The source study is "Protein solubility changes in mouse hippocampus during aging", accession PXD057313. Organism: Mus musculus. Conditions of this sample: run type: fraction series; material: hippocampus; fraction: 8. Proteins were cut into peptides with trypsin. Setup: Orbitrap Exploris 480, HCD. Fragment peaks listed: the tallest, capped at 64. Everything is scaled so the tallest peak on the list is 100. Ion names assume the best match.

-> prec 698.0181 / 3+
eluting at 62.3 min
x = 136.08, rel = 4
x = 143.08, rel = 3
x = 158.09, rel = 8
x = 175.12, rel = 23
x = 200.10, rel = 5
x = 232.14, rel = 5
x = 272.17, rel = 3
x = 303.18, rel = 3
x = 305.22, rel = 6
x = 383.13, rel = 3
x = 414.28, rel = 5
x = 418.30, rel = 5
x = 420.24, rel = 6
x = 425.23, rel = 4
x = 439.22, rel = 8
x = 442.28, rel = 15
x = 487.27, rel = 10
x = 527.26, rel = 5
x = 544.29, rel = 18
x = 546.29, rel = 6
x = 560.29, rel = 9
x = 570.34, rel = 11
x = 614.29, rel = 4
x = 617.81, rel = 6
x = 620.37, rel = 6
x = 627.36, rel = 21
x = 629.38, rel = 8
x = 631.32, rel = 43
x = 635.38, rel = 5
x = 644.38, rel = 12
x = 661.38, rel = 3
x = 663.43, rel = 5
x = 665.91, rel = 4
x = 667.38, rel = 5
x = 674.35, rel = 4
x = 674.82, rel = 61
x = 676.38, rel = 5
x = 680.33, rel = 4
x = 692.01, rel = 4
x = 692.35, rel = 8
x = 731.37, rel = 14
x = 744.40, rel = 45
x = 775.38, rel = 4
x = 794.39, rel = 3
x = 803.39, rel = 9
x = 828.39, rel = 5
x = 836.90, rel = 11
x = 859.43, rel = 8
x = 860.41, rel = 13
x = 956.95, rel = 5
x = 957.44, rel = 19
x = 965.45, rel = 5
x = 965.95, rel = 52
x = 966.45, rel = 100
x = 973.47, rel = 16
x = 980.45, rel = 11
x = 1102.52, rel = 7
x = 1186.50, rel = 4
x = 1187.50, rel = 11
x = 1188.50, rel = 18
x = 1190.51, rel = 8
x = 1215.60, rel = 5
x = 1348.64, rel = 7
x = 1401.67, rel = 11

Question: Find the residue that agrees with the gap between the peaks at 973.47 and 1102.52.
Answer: The peaks are 129.05 apart, matching glutamate (E) with residue mass 129.04.

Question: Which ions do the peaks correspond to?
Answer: y1 +R = 175.12; y2 +G = 232.14; y3 +A = 303.18; y5 +PS = 487.27; y6 +G = 544.29; y7 +S = 631.32; y8 +I = 744.40; y9 +D = 859.43; y10 +N = 973.47; y11 +E = 1102.52; y12 +L = 1215.60; y14 +GE = 1401.67; y16++ +RD = 836.90; b1 +[+304.2071]-D = 420.24; b5++ = 439.22; b7++ +LE = 560.29; b9 +ND = 1348.64; b9++ = 674.82; b10++ +I = 731.37; b12++ +SG = 803.39; y1-NH3 = 158.09; y6-NH3 = 527.26; y7-NH3 = 614.29; y16-NH3++ = 828.39; b3-NH3 = 674.35; b5-NH3 = 860.41; b12-H2O++ = 794.39; parent-H2O+++ = 692.01; parent-NH3+++ = 692.35; cleaved tag = 305.22

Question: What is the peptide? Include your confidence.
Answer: [+304.2071]-DRDGELENDISGPSAGR
Confidence in the match: firm, 99%

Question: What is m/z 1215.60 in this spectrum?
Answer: The peak at m/z 1215.60 is y12: the last 12 residues (LENDISGPSAGR), charge 1+.

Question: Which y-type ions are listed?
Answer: y1, y2, y3, y5, y6, y7, y8, y9, y10, y11, y12, y14 and y16.

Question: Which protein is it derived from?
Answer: SH3 and multiple ankyrin repeat domains protein 3 (Shank3, Q4ACU6), residues 411 to 427.